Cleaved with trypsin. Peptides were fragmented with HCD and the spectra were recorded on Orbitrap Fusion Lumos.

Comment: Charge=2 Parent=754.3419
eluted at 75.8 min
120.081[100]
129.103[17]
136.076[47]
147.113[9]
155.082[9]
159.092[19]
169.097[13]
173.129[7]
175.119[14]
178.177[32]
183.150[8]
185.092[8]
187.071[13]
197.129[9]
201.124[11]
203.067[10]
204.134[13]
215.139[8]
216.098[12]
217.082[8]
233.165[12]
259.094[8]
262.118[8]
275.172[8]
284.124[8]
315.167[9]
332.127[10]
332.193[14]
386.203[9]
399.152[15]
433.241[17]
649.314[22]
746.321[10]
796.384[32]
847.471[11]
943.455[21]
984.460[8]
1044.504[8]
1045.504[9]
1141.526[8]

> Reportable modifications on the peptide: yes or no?
Nope.

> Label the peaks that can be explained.
* 147.11 = y1 +K
* 204.13 = y2 +G
* 275.17 = y3 +A
* 332.19 = y4 +G
* 433.24 = y5 +T
* 649.31 = y7 +SE
* 796.38 = y8 +F
* 943.46 = y9 +F
* 1044.50 = y10 +T
* 203.07 = b2 +DS
* 129.10 = y1-18
* 315.17 = y4-17
* 1141.53 = y11-17
* 332.13 = b3-18
* 216.10 = int(NT)
* 217.08 = int(SE)
* 262.12 = int(FN)
* 120.08 = imm(F)
* 1045.50 = y10 13C

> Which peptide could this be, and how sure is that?
1) DSFNTFFSETGAGK	confident

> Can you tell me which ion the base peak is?
The ion at m/z 120.081 is imm(F), corresponding to the immonium ion of phenylalanine.

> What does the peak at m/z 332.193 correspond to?
Ion: y4. m/z: 332.193. Corresponds to the last 4 residues (GAGK), charge 1+.